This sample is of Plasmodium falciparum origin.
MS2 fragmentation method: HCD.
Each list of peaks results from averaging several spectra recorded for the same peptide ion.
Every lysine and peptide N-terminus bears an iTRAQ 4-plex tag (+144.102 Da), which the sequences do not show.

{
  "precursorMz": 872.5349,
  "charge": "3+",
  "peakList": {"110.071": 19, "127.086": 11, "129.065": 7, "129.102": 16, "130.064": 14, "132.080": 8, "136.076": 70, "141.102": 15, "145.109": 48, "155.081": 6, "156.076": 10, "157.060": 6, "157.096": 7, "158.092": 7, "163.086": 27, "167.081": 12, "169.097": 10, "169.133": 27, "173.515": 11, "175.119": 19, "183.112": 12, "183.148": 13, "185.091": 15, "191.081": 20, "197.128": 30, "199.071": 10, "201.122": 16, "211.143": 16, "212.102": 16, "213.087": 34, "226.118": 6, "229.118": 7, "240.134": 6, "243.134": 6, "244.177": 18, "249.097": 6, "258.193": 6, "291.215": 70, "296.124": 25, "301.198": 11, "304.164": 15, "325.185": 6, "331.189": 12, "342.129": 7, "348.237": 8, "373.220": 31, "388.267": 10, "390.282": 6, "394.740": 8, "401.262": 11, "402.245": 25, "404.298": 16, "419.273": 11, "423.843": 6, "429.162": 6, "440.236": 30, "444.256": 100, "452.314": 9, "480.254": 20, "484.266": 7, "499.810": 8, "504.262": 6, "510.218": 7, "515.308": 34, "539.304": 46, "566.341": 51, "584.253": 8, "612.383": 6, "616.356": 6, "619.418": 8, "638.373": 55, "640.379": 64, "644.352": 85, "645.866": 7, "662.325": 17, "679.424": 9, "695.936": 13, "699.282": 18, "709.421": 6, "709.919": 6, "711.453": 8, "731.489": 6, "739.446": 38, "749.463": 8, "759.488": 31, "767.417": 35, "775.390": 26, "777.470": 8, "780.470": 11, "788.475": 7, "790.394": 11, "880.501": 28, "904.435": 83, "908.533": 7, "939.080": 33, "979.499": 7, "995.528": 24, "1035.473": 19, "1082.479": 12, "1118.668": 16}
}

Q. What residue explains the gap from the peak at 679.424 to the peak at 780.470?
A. Difference 101.046, in line with threonine (T) (residue mass 101.048).

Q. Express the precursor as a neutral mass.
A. The neutral mass is 2614.583 Da, from (m/z − 1.00728) × 3.

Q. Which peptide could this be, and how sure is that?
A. VEAPVVPLLYKPLQTIFQK
Assignment confidence: confident

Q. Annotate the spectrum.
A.
136.076 Imm-Y
145.109 whole tag
244.177 b1
291.215 y1
373.220 b2
401.262 y2-18
402.245 y2-17
419.273 y2
444.256 b3
566.341 y3
612.383 a5
619.418 internal PVVPLL
640.379 b5
679.424 y4
695.936 y9(2+)
711.453 a6
739.446 b6
749.463 b11(2+)
759.488 internal PLLYK
777.470 y10(2+)
780.470 y5
908.533 y6
939.080 y13(2+)
1118.668 y8

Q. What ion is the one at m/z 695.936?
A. m/z 695.936 is assigned as y9(2+), that is, the last 9 residues (KPLQTIFQK), charge 2+.